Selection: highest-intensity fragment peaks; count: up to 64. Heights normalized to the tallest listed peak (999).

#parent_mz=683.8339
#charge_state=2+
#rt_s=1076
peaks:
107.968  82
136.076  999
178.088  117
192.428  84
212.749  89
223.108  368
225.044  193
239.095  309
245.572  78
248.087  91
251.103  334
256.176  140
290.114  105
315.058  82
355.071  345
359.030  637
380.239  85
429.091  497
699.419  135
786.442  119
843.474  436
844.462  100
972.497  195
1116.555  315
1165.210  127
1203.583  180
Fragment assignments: y2 +TK[Label:13C(6)15N(2)] 256.176, y6 699.419, y7 +S 786.442, y8 +G 843.474, y9 +E 972.497, y11 +GS 1116.555, y12 +S 1203.583, b2 +YS 251.103, b3-18 290.114, a2 223.108, imm(Y) 136.076
Best match: YSGSEGSTQTLTK[Label:13C(6)15N(2)] (confident)
Chemical formula: C50[13C]6H91N13[15N]2O24
Explained intensity: 53%
Backbone bonds with an ion: 7 of 12
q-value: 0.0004
From protein: Protein S100-P (S100P, P25815)
Residues whose order the peaks leave open: G3-S4, T8-L11, T12-K13

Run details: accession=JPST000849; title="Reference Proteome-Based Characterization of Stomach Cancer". The sample was sourced from Homo sapiens. Recorded for this sample: strain: MKN-74; material: cells; health: stomach cancer; fraction: fraction 7. The sample was digested using trypsin. For these measurements the instrument was Q Exactive and fragmentation was done by HCD.